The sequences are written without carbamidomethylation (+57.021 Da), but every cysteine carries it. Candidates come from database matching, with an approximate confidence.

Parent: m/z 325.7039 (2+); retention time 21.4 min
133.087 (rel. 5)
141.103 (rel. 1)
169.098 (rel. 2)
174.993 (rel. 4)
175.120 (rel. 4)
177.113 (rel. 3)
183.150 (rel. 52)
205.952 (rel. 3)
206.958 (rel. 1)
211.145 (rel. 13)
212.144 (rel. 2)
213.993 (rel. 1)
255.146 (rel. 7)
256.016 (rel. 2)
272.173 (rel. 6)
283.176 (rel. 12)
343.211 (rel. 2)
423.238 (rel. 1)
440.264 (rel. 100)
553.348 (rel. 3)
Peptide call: PLPAPR (fair) / PIPAPR (speculative)
The sequence fits with Ile and with Leu.
Observed mass: 649.393 Da
Identified fragments for the first candidate:
- 175.120: y1
- 272.173: y2
- 343.211: y3
- 440.264: y4
- 553.348: y5
- 211.145: b2
- 255.146: y2-NH3
- 423.238: y4-NH3
- 183.150: a2
- 141.103: int. PA-CO
- 169.098: int. PA

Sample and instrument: The sample analysed here came from Homo sapiens. Spectra were acquired by HCD fragmentation.